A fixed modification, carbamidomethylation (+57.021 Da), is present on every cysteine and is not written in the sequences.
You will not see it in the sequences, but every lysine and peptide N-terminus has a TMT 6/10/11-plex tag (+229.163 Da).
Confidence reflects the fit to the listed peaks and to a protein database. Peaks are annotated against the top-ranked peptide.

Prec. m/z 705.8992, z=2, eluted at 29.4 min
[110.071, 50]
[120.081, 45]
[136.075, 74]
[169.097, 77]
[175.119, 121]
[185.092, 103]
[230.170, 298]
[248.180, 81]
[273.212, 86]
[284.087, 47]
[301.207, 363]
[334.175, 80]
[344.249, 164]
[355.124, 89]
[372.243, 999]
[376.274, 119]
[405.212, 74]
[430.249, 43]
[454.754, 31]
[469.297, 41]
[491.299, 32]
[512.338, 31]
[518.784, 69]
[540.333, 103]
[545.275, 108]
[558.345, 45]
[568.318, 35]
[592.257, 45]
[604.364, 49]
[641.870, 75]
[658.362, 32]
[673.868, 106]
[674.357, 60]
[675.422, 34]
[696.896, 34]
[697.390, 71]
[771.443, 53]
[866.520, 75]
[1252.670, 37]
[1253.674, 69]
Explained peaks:
| m/z | ion |
|---|---|
| 110.071 | imm. H |
| 175.119 | y1 |
| 230.170 | whole tag |
| 273.212 | a1 |
| 301.207 | b1 |
| 430.249 | b2 |
| 454.754 | b6^2 |
| 518.784 | b7^2 |
| 545.275 | b3 |
| 568.318 | b8^2 |
| 658.362 | b4 |
| 696.896 | prec-18^2 |
| 697.390 | prec-17^2 |
| 771.443 | b5 |
| 866.520 | y7 |
Candidates, best first:
  AEDILHQVTR - confident, 99%
Calculated mass: 1409.7830 Da; Mass error: +0.6 ppm; Intensity explained: 35%; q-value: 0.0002; Source protein: Bacteriocin (DQK91_03030, A0A6P1ZMJ8); Location: 147-156; Taxon: Oceanidesulfovibrio marinus

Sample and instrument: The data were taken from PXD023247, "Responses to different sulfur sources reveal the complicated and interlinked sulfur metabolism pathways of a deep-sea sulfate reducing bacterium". Organism(s): Oceanidesulfovibrio marinus. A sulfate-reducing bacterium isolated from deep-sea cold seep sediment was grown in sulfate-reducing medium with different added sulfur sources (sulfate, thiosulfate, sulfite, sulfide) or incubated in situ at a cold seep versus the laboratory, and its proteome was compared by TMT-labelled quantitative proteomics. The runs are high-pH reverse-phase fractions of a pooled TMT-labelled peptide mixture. Sample details: run type: fraction series; strain: CS1; material: cells. The digest was prepared with trypsin. How were the spectra acquired? On Q Exactive Plus, using HCD.